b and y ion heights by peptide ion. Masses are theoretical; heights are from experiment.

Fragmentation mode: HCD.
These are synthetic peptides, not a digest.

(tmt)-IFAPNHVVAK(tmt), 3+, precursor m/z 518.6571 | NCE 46
343.254 54 b1
376.276 35 y1
447.313 49 y2
455.261 4 b6^2
490.323 73 b2
546.381 63 y3
561.360 100 b3
645.450 14 y4
658.413 6 b4
772.456 55 b5

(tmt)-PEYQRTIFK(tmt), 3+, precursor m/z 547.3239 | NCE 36
262.176 3 y2^2
376.276 50 y1
447.292 6 y5^2
452.248 33 b5^2
456.266 52 b2
502.772 8 b6^2
523.344 100 y2
559.314 5 b7^2
592.853 43 y7^2
619.329 35 b3
632.848 7 b8^2
636.428 32 y3
657.374 9 y8^2
737.476 45 y4
747.387 22 b4
893.577 1 y5
1117.620 1 b7
1264.689 2 b8

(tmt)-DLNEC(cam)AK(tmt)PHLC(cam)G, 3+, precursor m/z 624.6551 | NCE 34
236.070 8 y2
345.197 7 b1
349.154 5 y3
458.281 6 b2
486.213 4 y4
572.324 9 b3
583.266 11 y5
586.299 1 y8^2
645.350 100 b7^2
693.876 3 b8^2
701.367 9 b4
762.406 14 b9^2
861.397 3 b5
932.435 3 b6
940.524 1 y6

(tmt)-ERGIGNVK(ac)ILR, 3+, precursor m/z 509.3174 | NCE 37
175.119 56 y1
258.161 12 b2^2
286.200 2 y4^2
286.671 7 b3^2
288.203 14 y2
335.734 4 y5^2
343.213 2 b4^2
359.213 5 b1
371.724 3 b5^2
401.287 26 y3
428.746 15 b6^2
478.280 12 b7^2
515.314 1 b2
563.333 100 b8^2
571.393 41 y4
584.370 9 y10^2
619.875 36 b9^2
670.461 14 y5
676.417 16 b10^2
685.419 51 b4
742.441 3 b5
784.504 7 y6
841.525 15 y7
856.484 4 b6
954.609 3 y8
955.552 7 b7
1011.631 6 y9
1125.658 4 b8

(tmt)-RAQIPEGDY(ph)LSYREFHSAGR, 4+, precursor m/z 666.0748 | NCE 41
175.119 55 y1
193.639 16 b1^2
229.158 16 b2^2
232.140 13 y2
264.138 8 y5^2
293.187 82 b3^2
303.178 15 y3
349.729 18 b4^2
386.271 11 b1
390.210 50 y4
398.256 9 b5^2
457.308 49 b2
462.777 28 b6^2
480.244 11 y8^2
527.268 35 y5
548.801 100 b8^2
561.776 29 y9^2
585.367 35 b3
605.292 19 y10^2
620.307 5 b13^3
655.283 5 y16^3
661.834 33 y11^2
663.321 8 b14^3
670.316 34 b9^2
674.337 30 y6
698.451 23 b4
712.344 5 b15^3
726.858 7 b10^2
783.348 22 y12^2
803.379 37 y7
829.727 6 b19^3
840.862 5 y13^2
869.373 23 y14^2
933.894 25 y15^2
982.420 16 y16^2
1096.595 7 b8

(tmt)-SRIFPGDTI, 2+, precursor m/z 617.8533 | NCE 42
132.102 15 y1
233.150 15 y2
317.202 8 b1
367.232 11 b4^2
415.758 5 b5^2
444.269 8 b6^2
473.303 8 b2
501.782 100 b7^2
586.387 4 b3
733.456 7 b4
1002.557 14 b7

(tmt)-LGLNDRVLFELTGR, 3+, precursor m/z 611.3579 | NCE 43
175.119 95 y1
232.140 25 y2
333.188 30 y3
343.254 45 b1
400.276 62 b2
446.272 87 y4
449.769 59 b6^2
499.303 13 b7^2
513.360 62 b3
545.822 96 y9^2
555.845 37 b8^2
575.315 47 y5
603.336 6 y10^2
627.403 40 b4
629.379 37 b9^2
660.357 5 y11^2
693.901 100 b10^2
716.899 4 y12^2
722.383 87 y6
742.430 61 b5
745.410 25 y13^2
750.443 13 b11^2
800.967 3 b12^2
829.477 21 b13^2
835.467 68 y7
934.536 44 y8
1386.794 3 b10

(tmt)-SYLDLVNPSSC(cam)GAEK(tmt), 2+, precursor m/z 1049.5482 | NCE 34
317.202 19 b1
376.276 31 y1
480.266 24 b2
505.318 14 y2
532.766 3 y8^2
576.355 6 y3
593.350 19 b3
633.377 14 y4
708.377 100 b4
793.408 11 y5
821.461 45 b5
880.440 13 y6
920.529 41 b6
967.472 7 y7
1034.572 36 b7
1064.524 60 y8
1131.625 1 b8
1178.567 29 y9
1218.657 2 b9
1277.636 9 y10
1390.720 9 y11
1505.747 3 y12
1618.831 2 y13

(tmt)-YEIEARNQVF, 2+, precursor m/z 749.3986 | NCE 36
166.086 6 y1
265.155 7 y2
393.234 27 b1
496.274 23 b6^2
522.276 70 b2
553.296 16 b7^2
617.325 32 b8^2
635.360 46 b3
663.357 8 y5
666.859 20 b9^2
734.394 76 y6
764.403 100 b4
835.440 44 b5
863.437 16 y7
976.521 40 y8
1105.564 34 y9

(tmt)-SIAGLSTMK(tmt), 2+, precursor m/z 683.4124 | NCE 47
317.202 100 b1
376.276 75 y1
430.286 34 b2
501.323 27 b3
507.316 17 y2
558.345 45 b4
608.364 10 y3
671.429 14 b5
695.396 10 y4
758.461 11 b6
865.501 7 y6
936.539 5 y7

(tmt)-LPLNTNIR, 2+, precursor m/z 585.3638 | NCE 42
175.119 51 y1
288.203 9 y2
343.254 90 b1
402.246 7 y3
440.307 5 b2
503.294 8 y4
553.391 24 b3
617.337 12 y5
667.434 20 b4
730.421 10 y6
768.482 10 b5
827.473 100 y7
882.525 11 b6
995.609 7 b7

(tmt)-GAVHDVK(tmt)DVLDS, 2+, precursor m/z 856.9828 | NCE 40
287.192 29 b1
358.229 83 b2
457.297 57 b3
583.358 10 b7^2
594.356 23 b4
640.872 100 b8^2
690.406 9 b9^2
709.383 92 b5
746.948 4 b10^2
804.461 14 b11^2
808.451 16 b6
905.514 11 y6
1004.583 11 y7
1119.609 7 y8
1256.668 5 y9

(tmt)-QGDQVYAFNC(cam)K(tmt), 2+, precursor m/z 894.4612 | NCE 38
358.229 51 b1
376.276 31 y1
415.250 14 b2
530.277 100 b3
536.306 26 y2
650.349 23 y3
658.336 46 b4
757.404 28 b5
797.418 16 y4
868.455 16 y5
920.468 18 b6
991.505 13 b7
1031.518 14 y6
1130.587 3 y7
1138.573 4 b8
1252.616 2 b9
1258.645 3 y8
1430.694 2 y10